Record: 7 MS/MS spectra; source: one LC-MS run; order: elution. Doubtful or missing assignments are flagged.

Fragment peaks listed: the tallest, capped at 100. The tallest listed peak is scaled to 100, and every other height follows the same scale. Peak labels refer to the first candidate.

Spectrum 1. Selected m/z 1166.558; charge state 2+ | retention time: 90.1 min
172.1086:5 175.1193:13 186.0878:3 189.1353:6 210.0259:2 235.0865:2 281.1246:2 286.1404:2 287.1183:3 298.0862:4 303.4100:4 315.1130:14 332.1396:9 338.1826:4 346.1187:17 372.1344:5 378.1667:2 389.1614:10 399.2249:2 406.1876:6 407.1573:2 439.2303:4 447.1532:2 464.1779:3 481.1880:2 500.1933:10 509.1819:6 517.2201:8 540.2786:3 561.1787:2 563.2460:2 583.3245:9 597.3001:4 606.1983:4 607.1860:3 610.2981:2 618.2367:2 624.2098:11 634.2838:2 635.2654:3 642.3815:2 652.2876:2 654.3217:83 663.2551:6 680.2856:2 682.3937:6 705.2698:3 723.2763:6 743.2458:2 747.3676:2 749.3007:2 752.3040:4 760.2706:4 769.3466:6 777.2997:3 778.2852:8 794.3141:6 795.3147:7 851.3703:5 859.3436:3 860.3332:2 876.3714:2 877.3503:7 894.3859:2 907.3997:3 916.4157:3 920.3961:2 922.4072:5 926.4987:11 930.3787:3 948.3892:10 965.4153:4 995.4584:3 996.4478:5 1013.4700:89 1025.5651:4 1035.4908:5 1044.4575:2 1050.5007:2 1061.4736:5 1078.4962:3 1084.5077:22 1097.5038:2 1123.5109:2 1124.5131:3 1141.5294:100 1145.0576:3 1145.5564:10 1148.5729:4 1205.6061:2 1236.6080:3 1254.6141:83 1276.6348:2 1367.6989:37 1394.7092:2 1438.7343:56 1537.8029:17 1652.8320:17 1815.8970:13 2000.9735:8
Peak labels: 175.1193 y1 | 186.0878 GQ internal | 286.1404 DVA internal | 315.1130 b2-NH3 | 332.1396 b2 | 338.1826 y2 | 346.1187 C(+57.02)GQ internal | 372.1344 b3-NH3 | 378.1667 YDV internal | 389.1614 b3 | 399.2249 DVAI internal | 407.1573 QYD internal | 439.2303 y3 | 464.1779 GQYD internal | 500.1933 b4-NH3 | 509.1819 C(+57.02)GQY internal | 517.2201 b4 | 540.2786 y4 | 597.3001 y5 | 652.2876 a5 | 654.3217 y6 | 663.2551 b5-NH3 | 680.2856 b5 | 769.3466 y7 | 777.2997 b6-H2O | 778.2852 b6-NH3 | 795.3147 b6 | 876.3714 b7-H2O | 877.3503 b7-NH3 | 894.3859 b7 | 916.4157 y8 | 948.3892 b8-NH3 | 965.4153 b8 | 995.4584 y9-H2O | 996.4478 y9-NH3 | 1013.4700 y9 | 1050.5007 a9 | 1061.4736 b9-NH3 | 1078.4962 b9 | 1084.5077 y10 | 1123.5109 y11-H2O | 1124.5131 y11-NH3 | 1141.5294 y11 | 1236.6080 y12-H2O | 1254.6141 y12 | 1367.6989 y13 | 1438.7343 y14 | 1537.8029 y15 | 1652.8320 y16 | 1815.8970 y17 | 2000.9735 y19
Suggested sequence: K(+43.01)C(+57.02)GQYDVAILGAPFDGGTTYR, probability 50%; else (+43.01)-KC(+57.02)GQYDVAILGAPFDGGTTYR, probability 40%
Too few site-determining ions to place the modification firmly.

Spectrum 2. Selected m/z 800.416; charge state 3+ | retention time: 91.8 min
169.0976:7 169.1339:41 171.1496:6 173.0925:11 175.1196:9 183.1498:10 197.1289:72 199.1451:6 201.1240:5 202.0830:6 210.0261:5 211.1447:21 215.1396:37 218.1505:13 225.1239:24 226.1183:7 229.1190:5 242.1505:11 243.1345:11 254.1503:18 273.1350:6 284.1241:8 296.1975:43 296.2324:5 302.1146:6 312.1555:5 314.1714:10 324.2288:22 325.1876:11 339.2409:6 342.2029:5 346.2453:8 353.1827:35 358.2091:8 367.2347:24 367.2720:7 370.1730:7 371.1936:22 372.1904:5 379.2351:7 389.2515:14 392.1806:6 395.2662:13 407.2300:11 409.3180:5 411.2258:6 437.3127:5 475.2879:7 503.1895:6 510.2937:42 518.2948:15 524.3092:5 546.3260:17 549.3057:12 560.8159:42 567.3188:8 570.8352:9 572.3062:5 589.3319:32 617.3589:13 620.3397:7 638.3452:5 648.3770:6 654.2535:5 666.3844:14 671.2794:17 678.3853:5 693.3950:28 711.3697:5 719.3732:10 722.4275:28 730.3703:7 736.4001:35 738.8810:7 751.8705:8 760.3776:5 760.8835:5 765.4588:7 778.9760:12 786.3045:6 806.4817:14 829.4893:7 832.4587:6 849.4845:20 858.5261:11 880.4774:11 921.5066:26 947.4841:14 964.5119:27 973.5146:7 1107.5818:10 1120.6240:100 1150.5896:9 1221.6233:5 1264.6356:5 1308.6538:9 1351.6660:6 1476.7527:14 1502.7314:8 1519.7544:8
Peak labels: 201.1240 y2-NH3 | 215.1396 a2 | 218.1505 y2 | 225.1239 b2-H2O | 243.1345 b2 | 284.1241 DPA internal | 296.1975 PVV internal | 312.1555 VDP internal | 314.1714 VVD internal | 325.1876 QPV internal | 353.1827 b3-H2O | 370.1730 PASN internal | 371.1936 b3 | 372.1904 AEK(+43.01) internal | 389.2515 y3 | 395.2662 PVVV internal | 411.2258 VVDP internal | 503.1895 SNWD internal | 510.2937 PVVVD internal | 518.2948 y4 | 549.3057 b5-H2O | 567.3188 b5 | 572.3062 y5-NH3 | 589.3319 y5 | 648.3770 b6-H2O | 666.3844 b6 | 671.2794 PASNWD internal | 719.3732 y6-NH3 | 736.4001 y6 | 751.8705 y13-NH3^2+ | 760.3776 y13^2+ | 760.8835 y13^2+ isotope | 765.4588 b7 | 832.4587 y7-NH3 | 849.4845 y7 | 880.4774 b8 | 947.4841 y8-NH3 | 964.5119 y8 | 1150.5896 y9 | 1264.6356 y10 | 1351.6660 y11 | 1502.7314 y13-NH3 | 1519.7544 y13
Suggested sequence: EIQPVVVDPASNWDLFAEK(+43.01)AK, probability 90%

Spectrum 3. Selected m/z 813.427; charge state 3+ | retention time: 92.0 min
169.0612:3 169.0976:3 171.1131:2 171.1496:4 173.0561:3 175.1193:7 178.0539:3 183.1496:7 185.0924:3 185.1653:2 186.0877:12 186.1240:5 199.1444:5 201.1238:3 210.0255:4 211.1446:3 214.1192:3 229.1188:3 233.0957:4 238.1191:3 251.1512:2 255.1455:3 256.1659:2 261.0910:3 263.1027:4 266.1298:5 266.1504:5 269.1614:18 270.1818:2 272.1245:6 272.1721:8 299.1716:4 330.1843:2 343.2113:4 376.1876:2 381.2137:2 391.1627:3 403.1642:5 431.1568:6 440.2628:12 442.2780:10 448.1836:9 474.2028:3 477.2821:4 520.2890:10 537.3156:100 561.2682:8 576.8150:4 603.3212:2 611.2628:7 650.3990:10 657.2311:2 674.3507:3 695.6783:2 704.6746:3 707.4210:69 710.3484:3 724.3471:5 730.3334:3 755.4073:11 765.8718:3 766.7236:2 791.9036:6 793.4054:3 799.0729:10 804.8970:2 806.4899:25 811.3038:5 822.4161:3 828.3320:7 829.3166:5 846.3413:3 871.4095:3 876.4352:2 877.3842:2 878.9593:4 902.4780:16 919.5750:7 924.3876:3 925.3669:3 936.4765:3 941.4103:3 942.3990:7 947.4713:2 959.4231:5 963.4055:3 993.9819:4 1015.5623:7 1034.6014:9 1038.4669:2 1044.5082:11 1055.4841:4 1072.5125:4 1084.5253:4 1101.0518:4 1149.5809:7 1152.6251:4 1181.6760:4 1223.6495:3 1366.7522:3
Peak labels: 169.0976 PA internal | 171.1131 LG internal | 175.1193 y1 | 183.1496 IP-CO internal | 186.0877 AN internal | 201.1238 DL-CO internal | 211.1446 IP internal | 229.1188 DL internal | 233.0957 a2 | 255.1455 y2-NH3 | 261.0910 b2 | 263.1027 FD internal | 266.1504 PPA internal | 269.1614 y5^2+ | 270.1818 LVG internal | 272.1721 y2 | 299.1716 LGQ internal | 343.2113 y3 | 376.1876 FDL internal | 391.1627 QFD internal | 440.2628 y4 | 448.1836 GQFD internal | 520.2890 y5-NH3 | 537.3156 y5 | 650.3990 y6 | 657.2311 b6-H2O | 707.4210 y7 | 806.4899 y8 | 828.3320 b7-H2O | 829.3166 b7-NH3 | 846.3413 b7 | 919.5750 y9 | 941.4103 b8-H2O | 942.3990 b8-NH3 | 959.4231 b8 | 1034.6014 y10 | 1055.4841 b9-NH3 | 1072.5125 b9 | 1181.6760 y11 | 1366.7522 y13
Suggested sequence: EMANDNK(+43.01)LLGQFDLVGIPPAPR, probability 85%

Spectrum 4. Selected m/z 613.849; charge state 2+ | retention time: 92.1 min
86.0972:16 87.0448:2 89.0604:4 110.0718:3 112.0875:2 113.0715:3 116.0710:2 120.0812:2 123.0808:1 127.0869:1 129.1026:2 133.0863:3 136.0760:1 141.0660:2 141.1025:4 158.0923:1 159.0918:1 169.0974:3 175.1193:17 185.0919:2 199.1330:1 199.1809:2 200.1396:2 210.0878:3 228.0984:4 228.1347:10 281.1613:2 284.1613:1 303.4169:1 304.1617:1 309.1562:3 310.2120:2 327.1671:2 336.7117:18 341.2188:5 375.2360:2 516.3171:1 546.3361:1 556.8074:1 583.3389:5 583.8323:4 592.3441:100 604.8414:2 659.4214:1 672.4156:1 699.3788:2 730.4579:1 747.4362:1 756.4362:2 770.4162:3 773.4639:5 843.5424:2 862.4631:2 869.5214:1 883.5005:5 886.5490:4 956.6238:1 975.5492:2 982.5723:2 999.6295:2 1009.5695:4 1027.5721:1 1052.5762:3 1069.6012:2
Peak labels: 86.0972 immonium L/I | 112.0875 immonium R-NH3 | 113.0715 a1 | 141.0660 b1 | 158.0923 y1-NH3 | 175.1193 y1 | 210.0878 b2-H2O | 228.0984 b2 | 304.1617 y2 | 309.1562 b3-H2O | 327.1671 b3 | 336.7117 y5^2+ | 516.3171 y4 | 604.8414 prec-H2O^2+ | 672.4156 y5 | 770.4162 y6-NH3 | 883.5005 y7-NH3 | 982.5723 y8-NH3 | 1052.5762 b9 | 1069.6012 y9-NH3
Suggested sequence: (+43.01)-PSVLDRVLER, probability 90%

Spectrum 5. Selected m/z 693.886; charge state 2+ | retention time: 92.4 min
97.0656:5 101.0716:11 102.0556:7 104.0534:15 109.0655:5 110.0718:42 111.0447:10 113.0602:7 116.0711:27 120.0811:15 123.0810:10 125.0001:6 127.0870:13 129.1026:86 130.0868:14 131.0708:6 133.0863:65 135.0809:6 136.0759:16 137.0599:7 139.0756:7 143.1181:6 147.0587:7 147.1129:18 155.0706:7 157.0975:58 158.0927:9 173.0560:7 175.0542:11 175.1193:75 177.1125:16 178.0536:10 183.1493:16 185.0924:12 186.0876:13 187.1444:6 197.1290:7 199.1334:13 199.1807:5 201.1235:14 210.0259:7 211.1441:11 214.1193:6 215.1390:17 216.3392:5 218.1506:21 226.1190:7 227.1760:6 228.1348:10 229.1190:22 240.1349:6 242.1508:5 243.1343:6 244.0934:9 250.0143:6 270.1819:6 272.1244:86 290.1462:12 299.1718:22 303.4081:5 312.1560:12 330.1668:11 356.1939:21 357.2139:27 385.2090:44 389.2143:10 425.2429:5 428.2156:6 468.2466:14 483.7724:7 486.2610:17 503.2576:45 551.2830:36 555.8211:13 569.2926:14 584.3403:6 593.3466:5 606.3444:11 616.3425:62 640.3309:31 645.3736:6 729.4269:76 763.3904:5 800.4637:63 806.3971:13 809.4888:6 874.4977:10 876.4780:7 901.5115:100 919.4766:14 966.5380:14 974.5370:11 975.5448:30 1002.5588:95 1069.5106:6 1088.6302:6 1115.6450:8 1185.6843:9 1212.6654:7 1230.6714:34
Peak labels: 129.1026 a1 | 157.0975 b1 | 158.0927 y1-NH3 | 175.1193 y1 | 187.1444 LT-CO internal | 197.1290 LT-H2O internal | 199.1807 LL-CO internal | 201.1235 DL-CO internal | 214.1193 NV internal | 215.1390 LT internal | 227.1760 LL internal | 228.1348 LN internal | 229.1190 DL internal | 272.1244 b2 | 290.1462 y2 | 312.1560 DLT-H2O internal | 330.1668 DLT internal | 357.2139 a3 | 385.2090 b3 | 389.2143 y3 | 468.2466 b4-H2O | 486.2610 b4 | 503.2576 y4 | 569.2926 b5-H2O | 616.3425 y5 | 640.3309 b6-H2O | 729.4269 y6 | 800.4637 y7 | 901.5115 y8 | 1002.5588 y9 | 1115.6450 y10 | 1230.6714 y11
Suggested sequence: (+43.01)-IDLTTALLNVDR, probability 90%

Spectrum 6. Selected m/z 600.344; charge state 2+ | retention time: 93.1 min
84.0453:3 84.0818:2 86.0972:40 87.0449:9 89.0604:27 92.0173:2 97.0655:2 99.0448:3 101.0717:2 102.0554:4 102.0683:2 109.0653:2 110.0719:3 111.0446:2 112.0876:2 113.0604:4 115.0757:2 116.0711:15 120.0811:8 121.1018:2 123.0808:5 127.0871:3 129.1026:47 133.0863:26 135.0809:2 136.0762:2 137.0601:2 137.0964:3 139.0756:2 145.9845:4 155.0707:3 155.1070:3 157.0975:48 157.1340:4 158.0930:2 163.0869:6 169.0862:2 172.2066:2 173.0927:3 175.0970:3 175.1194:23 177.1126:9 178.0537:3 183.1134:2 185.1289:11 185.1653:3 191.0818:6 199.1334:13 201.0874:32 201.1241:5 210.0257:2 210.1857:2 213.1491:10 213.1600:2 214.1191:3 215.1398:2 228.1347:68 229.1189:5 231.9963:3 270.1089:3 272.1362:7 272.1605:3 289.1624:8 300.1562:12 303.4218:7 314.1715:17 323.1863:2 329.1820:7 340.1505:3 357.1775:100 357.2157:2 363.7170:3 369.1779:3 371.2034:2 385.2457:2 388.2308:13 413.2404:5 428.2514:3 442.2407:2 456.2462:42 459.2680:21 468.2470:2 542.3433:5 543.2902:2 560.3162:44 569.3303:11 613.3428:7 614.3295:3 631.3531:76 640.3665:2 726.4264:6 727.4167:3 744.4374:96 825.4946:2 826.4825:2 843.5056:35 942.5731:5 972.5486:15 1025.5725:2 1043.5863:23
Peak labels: 84.0453 immonium E-H2O | 86.0972 immonium L/I | 102.0554 immonium E | 112.0876 immonium R-NH3 | 129.1026 a1 | 157.0975 b1 | 157.1340 LA-CO internal | 158.0930 y1-NH3 | 173.0927 AT internal | 175.1194 y1 | 185.1289 LA internal | 185.1653 VL-CO internal | 201.0874 AE internal | 201.1241 EV-CO internal | 213.1600 VL internal | 214.1191 VN internal | 228.1347 b2 | 229.1189 EV internal | 272.1362 y2-NH3 | 272.1605 TAV internal | 289.1624 y2 | 300.1562 AEV internal | 329.1820 a3 | 357.1775 b3 | 357.2157 LATA internal | 363.7170 y7-H2O^2+ | 371.2034 y3-NH3 | 385.2457 VLAT internal | 388.2308 y3 | 413.2404 AEVL internal | 428.2514 a4 | 442.2407 y4-NH3 | 456.2462 b4 | 459.2680 y4 | 543.2902 y5-NH3 | 560.3162 y5 | 569.3303 b5 | 613.3428 y6-H2O | 614.3295 y6-NH3 | 631.3531 y6 | 640.3665 b6 | 726.4264 y7-H2O | 727.4167 y7-NH3 | 744.4374 y7 | 825.4946 y8-H2O | 826.4825 y8-NH3 | 843.5056 y8 | 972.5486 y9 | 1025.5725 b10 | 1043.5863 y10
Suggested sequence: (+43.01)-IAEVLATAVNR, probability 90%

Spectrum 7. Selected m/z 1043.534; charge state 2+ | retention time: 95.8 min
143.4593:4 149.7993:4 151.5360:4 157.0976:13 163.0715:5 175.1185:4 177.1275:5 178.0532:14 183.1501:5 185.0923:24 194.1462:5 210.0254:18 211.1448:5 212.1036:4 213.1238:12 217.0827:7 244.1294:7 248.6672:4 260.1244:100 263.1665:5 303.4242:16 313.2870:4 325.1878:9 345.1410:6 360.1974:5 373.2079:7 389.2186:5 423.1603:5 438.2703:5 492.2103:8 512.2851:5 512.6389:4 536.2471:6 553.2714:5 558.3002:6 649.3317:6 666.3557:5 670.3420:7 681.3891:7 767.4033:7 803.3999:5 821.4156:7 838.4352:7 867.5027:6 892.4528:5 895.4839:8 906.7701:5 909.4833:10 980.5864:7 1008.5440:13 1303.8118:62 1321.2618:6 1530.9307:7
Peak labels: 163.0715 y2 | 212.1036 PGG internal | 244.1294 TAA internal | 260.1244 y3 | 325.1878 PGGL internal | 345.1410 SEQ internal | 373.2079 y4 | 389.2186 QFL internal | 423.1603 b5-NH3 | 438.2703 PGGLL internal | 492.2103 SEQF internal | 536.2471 b6-NH3 | 553.2714 b6 | 649.3317 b7-NH3 | 666.3557 b7 | 767.4033 b8 | 821.4156 b9-NH3 | 838.4352 b9 | 892.4528 b10-NH3 | 909.4833 b10 | 1008.5440 b11
Suggested sequence: NNPGGLLTAAVDVSEQFLPSG, probability 90%

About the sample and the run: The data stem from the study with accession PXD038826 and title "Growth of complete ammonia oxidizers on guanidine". Sample species: Candidatus Nitrospira inopinata. Protein digestion was performed with trypsin. Recorded with HCD fragmentation (instrument: Q Exactive HF).